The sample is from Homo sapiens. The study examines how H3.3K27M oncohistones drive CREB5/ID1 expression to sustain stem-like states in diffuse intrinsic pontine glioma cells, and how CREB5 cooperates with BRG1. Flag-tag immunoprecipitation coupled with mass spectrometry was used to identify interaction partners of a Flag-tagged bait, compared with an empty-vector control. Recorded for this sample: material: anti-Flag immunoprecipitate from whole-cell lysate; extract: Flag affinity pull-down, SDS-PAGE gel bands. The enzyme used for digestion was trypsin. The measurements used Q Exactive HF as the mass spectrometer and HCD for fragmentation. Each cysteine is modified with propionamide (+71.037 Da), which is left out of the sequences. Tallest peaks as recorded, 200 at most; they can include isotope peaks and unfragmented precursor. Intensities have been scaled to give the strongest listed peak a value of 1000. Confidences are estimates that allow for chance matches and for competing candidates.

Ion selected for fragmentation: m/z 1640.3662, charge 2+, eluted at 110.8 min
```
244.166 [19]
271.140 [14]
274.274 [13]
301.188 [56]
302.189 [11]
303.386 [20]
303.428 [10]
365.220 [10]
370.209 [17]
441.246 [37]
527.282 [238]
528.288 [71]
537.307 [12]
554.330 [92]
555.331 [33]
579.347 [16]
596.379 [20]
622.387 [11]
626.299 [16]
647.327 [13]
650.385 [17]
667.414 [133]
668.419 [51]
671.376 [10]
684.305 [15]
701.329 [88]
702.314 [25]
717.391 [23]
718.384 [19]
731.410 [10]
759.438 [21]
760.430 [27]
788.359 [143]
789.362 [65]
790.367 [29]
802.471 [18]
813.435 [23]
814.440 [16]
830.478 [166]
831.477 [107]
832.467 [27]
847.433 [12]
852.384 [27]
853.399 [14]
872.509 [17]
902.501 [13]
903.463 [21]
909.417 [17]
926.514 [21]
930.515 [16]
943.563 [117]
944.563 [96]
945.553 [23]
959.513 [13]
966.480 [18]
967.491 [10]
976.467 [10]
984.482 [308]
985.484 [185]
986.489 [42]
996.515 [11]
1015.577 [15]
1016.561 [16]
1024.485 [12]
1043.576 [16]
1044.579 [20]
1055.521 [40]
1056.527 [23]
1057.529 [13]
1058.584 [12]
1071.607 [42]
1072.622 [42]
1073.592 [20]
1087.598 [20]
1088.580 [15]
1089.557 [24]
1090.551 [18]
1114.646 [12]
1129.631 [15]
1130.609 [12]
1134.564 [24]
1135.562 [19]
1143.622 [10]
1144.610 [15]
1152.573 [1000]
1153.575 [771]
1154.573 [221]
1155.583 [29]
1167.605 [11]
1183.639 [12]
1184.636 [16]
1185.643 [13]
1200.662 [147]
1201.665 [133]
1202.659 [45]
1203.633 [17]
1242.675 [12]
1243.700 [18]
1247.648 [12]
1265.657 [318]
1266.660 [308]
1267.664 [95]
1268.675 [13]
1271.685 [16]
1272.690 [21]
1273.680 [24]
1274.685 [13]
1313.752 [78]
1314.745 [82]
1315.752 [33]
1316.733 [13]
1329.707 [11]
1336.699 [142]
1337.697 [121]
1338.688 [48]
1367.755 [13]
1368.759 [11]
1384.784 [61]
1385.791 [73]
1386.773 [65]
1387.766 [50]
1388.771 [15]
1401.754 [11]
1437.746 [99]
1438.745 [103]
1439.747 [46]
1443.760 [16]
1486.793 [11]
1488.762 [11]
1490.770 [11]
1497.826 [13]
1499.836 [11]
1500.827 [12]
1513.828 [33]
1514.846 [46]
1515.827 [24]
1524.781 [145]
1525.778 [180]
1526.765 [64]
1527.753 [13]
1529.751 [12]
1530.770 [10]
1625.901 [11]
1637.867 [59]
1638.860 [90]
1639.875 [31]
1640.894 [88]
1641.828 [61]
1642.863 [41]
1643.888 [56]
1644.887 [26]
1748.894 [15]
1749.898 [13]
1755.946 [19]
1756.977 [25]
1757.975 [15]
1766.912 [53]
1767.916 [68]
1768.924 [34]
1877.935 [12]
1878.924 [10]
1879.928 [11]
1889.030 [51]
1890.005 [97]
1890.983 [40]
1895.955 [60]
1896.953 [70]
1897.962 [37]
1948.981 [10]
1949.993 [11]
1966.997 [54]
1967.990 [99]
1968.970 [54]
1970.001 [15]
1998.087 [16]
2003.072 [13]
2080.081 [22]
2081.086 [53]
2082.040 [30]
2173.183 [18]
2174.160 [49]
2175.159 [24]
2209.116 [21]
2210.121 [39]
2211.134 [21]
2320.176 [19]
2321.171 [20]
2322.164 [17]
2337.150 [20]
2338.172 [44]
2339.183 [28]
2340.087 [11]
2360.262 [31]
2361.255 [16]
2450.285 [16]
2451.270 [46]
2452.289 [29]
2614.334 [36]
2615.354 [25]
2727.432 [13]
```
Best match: AAQVALLYLQELAEELSTALPAPVSCPEGPK
Reliability: 99%
Formula: C147H239N35O47S
Calculated mass: 3278.7108 Da
Error: +2.1 ppm
Share of listed intensity explained: 76%
Backbone bonds with an ion: 25 of 30
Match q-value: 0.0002
Protein match: General transcription factor 3C polypeptide 2 (GTF3C2, Q8WUA4)
Protein positions: 187-217
Species: Homo sapiens
Order not shown by the fragments: A1-Q3, P23-V24, P27-E28, P30-K31
Peak labels: 244.166: y2, 271.140: b3, 301.188: y3, 302.189: y3 iso1, 365.220: int(PAPV), 370.209: b4, 441.246: b5, 527.282: y5, 528.288: y5 iso1, 537.307: b6-NH3, 554.330: b6, 555.331: b6 iso1, 626.299: int(PAPVSC), 650.385: b7-NH3, 667.414: b7, 668.419: b7 iso1, 684.305: y6-NH3, 701.329: y6, 788.359: y7, 789.362: y7 iso1, 790.367: y7 iso2, 830.478: b8, 831.477: b8 iso1, 943.563: b9, 944.563: b9 iso1, 966.480: y9-H2O, 967.491: y9-H2O iso1, 984.482: y9, 985.484: y9 iso1, 986.489: y9 iso2, 1055.521: y10, 1056.527: y10 iso1, 1057.529: y10 iso2, 1134.564: y11-H2O, 1135.562: y11-H2O iso1, 1152.573: y11, 1153.575: y11 iso1, 1154.573: y11 iso2, 1155.583: y11 iso3, 1183.639: b11-NH3, 1184.636: b11-NH3 iso1, 1185.643: b11-NH3 iso2, 1200.662: b11, 1201.665: b11 iso1, 1202.659: b11 iso2, 1247.648: y12-H2O, 1265.657: y12, 1266.660: y12 iso1, 1267.664: y12 iso2, 1268.675: y12 iso3, 1313.752: b12, 1314.745: b12 iso1, 1315.752: b12 iso2, 1336.699: y13, 1337.697: y13 iso1, 1367.755: b13-NH3, 1368.759: b13-NH3 iso1, 1384.784: b13, 1385.791: b13 iso1, 1437.746: y14, 1438.745: y14 iso1, 1439.747: y14 iso2, 1513.828: b14, 1524.781: y15, 1525.778: y15 iso1, 1637.867: y16, 1638.860: y16 iso1, 1639.875: y16 iso2, 1642.863: b15, 1748.894: y17-H2O, 1749.898: y17-H2O iso1, 1755.946: b16, 1766.912: y17, 1767.916: y17 iso1, 1768.924: y17 iso2, 1877.935: y18-H2O, 1878.924: y18-H2O iso1, 1879.928: y18-H2O iso2, 1895.955: y18, 1896.953: y18 iso1, 1897.962: y18 iso2, 1948.981: y19-H2O, 1949.993: y19-H2O iso1, 1966.997: y19, 1967.990: y19 iso1, 2080.081: y20, 2081.086: y20 iso1, 2209.116: y21, 2210.121: y21 iso1, 2211.134: y21 iso2, 2337.150: y22, 2338.172: y22 iso1, 2339.183: y22 iso2